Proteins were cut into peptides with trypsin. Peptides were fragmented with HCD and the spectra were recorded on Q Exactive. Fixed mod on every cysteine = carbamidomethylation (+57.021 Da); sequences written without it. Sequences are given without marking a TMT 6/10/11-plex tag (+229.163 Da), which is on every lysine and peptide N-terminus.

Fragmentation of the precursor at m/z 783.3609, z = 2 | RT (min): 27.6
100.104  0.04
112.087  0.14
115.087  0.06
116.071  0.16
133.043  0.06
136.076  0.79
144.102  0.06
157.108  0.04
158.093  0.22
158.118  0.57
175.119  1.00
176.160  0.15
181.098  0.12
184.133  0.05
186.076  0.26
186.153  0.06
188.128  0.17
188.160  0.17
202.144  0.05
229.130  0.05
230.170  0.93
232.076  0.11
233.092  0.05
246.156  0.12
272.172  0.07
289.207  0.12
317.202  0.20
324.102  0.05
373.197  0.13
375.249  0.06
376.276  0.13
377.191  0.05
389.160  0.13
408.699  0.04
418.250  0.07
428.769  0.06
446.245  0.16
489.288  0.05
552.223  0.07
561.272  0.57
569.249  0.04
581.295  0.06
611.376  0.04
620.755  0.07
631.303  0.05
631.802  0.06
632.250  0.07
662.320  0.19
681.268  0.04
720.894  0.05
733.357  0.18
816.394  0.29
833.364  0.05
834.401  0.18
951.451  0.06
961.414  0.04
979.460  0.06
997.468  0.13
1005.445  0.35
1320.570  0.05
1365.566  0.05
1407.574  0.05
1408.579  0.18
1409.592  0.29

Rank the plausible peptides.
SEDTATYYCAR, 99%

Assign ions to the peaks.
112.087,imm. R-NH3
133.043,imm. C(cam)
136.076,imm. Y
157.108,y1-H2O
158.093,y1-NH3
175.119,y1
229.130,y2-NH3
230.170,cleaved tag
232.076,internal CA
246.156,y2
289.207,a1
317.202,b1
324.102,internal YC
389.160,y3-NH3
418.250,a2
446.245,b2
552.223,y4-NH3
561.272,b3
569.249,y4
662.320,b4
733.357,b5
816.394,b6-H2O
833.364,y6
834.401,b6
979.460,b7-H2O
997.468,b7
1005.445,y8
1320.570,b9